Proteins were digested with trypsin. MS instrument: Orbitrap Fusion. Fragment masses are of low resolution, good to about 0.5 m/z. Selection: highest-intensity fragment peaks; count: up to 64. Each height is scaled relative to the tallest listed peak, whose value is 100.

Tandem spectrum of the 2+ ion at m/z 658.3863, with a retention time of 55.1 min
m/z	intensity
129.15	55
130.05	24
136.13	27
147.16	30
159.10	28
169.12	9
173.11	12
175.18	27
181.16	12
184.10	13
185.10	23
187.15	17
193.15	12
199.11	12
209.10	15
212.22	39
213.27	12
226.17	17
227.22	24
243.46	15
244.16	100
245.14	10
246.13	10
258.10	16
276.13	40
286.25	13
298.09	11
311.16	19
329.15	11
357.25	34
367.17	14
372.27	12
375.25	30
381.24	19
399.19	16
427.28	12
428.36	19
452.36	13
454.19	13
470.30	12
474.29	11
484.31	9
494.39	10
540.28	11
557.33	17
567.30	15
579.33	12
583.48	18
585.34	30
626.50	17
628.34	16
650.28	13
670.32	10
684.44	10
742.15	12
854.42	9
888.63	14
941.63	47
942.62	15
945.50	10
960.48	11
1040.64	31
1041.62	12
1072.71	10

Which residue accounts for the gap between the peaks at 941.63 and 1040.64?
It works out to 99.01, which fits valine (V) (residue mass 99.07).

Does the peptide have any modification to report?
Yes, it carries oxidation on M1.

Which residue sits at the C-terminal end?
K, lysine.

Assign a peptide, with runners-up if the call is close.
M[+15.9949]KVSALLEALPK
Reliability: 99%

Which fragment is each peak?
y1 (147.16), y2 (244.16), y3 (357.25), y4 (428.36), y5 (557.33), y6 (670.32), y8 (854.42), y9 (941.63), y10 (1040.64), b2 (276.13), b3 (375.25), b8 (888.63), b10 (1072.71), y1-H2O (129.15), y2-H2O (226.17), y5-NH3 (540.28), b2-H2O (258.10), b6-H2O (628.34), y11 2+ or b11 2+ (585.34), y9 13C (942.62), y10 13C (1041.62)